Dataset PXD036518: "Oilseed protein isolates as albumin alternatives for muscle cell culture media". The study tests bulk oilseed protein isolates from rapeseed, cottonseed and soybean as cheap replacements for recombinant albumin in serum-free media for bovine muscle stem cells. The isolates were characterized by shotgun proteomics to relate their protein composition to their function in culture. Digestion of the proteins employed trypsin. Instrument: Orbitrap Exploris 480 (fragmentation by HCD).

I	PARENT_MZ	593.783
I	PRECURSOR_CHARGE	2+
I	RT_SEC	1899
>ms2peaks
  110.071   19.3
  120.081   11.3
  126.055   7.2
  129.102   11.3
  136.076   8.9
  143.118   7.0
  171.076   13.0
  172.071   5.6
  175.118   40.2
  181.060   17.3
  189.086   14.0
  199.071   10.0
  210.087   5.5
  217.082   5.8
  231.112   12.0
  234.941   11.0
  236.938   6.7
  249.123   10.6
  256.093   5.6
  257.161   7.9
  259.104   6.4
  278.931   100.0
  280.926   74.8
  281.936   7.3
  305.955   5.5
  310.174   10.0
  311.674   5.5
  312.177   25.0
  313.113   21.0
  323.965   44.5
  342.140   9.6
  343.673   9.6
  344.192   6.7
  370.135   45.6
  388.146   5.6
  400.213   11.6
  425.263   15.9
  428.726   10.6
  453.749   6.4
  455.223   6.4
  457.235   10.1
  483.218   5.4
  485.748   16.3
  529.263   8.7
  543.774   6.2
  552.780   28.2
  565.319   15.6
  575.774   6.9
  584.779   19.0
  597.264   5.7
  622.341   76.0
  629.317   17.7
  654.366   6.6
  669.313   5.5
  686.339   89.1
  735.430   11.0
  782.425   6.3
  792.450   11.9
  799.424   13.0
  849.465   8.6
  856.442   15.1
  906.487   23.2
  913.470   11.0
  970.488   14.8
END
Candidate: ESGGGLGGM(+15.99)LHR
How sure: 0.99
Modifications: oxidation on M9; Share of listed intensity explained: 58%; Cleavages seen: 10 of 11; Source protein: BnaC02g45160D protein (BnaC02g45160D, A0A078JHB9); Organism: Brassica napus; Precursor neutral mass: 1185.551 Da
Ion assignments:
175.12,y1
312.18,y2
425.26,y3
629.32,y5
686.34,y6
343.67,y6²⁺
799.42,y7
400.21,y7²⁺
856.44,y8
428.73,y8²⁺
913.47,y9
457.24,y9²⁺
970.49,y10
485.75,y10²⁺
529.26,y11²⁺
217.08,b2
388.15,b5
565.32,y5-CH4SO
622.34,y6-CH4SO
669.31,y6-NH3
311.67,y6-CH4SO²⁺
792.45,y8-CH4SO
849.47,y9-CH4SO
906.49,y10-CH4SO
453.75,y10-CH4SO²⁺
199.07,b2-H2O
256.09,b3-H2O
313.11,b4-H2O
370.14,b5-H2O
483.22,b6-H2O
597.26,b8-H2O
189.09,a2
584.78,prec-H2O²⁺
172.07,int. GGG
259.10,int. SGGG
110.07,imm H